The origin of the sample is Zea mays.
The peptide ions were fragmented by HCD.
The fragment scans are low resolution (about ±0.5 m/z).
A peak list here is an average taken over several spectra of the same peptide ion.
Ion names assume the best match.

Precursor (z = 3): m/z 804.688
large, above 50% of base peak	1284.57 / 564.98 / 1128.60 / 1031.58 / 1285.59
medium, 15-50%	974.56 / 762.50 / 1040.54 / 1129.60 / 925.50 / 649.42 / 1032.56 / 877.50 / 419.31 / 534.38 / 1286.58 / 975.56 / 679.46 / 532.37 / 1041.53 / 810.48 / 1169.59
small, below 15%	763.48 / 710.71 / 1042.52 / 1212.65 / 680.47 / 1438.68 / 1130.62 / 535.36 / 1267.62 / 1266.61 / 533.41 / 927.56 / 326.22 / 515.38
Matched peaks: y3 +LMR at 419.31; y4 +D at 534.38; y5 +D at 649.42; y6 +L at 762.50; y7 +D at 877.50; y8 +P at 974.56; y9 +G at 1031.58; y10 +P at 1128.60; y10²⁺ at 564.98; b4 at 532.37; b5 +F at 679.46; b6 +M at 810.48; b7 +D at 925.50; b8 +D at 1040.54; b9 +E at 1169.59; b10 +D at 1284.57; b12 +PG at 1438.68; b4-NH3 at 515.38; b10-H2O at 1266.61; b10-NH3 at 1267.62; b4 iso1 at 533.41; y4 iso1 at 535.36; b5 iso1 at 680.47; y6 iso1 at 763.48; y8 iso1 at 975.56; y9 iso1 at 1032.56; b8 iso1 at 1041.53; y10 iso1 at 1129.60; b10 iso1 at 1285.59
Proposed sequence: VRFEFMDDEDPGPDLDDLMR [firm]
Modified residues: none
Elemental formula: C103H154N26O37S2
Theoretical neutral mass: 2411.0410 Da
Cleavages seen: 14 of 19
Order taken from the database: V1-E4, L18-R20